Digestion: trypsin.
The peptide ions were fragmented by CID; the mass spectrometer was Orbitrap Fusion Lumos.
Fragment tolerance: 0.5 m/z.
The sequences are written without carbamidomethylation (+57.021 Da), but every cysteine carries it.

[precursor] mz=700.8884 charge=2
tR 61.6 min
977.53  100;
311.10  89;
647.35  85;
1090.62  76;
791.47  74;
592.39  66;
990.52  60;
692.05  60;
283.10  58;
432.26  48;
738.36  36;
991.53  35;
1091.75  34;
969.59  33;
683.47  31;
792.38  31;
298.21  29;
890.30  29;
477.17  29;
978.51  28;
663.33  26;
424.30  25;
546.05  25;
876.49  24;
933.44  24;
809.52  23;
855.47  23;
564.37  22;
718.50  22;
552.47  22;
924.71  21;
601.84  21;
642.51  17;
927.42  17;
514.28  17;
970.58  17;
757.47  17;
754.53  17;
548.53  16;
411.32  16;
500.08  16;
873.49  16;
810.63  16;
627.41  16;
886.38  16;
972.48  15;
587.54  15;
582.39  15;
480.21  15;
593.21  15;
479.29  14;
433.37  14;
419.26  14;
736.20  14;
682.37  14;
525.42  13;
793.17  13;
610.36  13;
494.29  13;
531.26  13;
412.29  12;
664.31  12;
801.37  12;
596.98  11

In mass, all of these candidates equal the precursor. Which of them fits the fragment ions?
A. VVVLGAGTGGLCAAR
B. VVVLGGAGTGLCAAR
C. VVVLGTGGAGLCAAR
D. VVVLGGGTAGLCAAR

Answer: D

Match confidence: near certain
Explained peaks: 477.17 is y4 | 647.35 is y6 | 718.50 is y7 | 876.49 is y9 | 933.44 is y10 | 990.52 is y11 | 552.47 is y12++ | 601.84 is y13++ | 298.21 is b3 | 411.32 is b4 | 525.42 is b6 | 582.39 is b7 | 683.47 is b8 | 754.53 is b9 | 924.71 is b11 | 801.37 is y8-H2O | 972.48 is y11-H2O | 564.37 is b7-H2O | 692.05 is parent-H2O++ | 991.53 is y11 isotope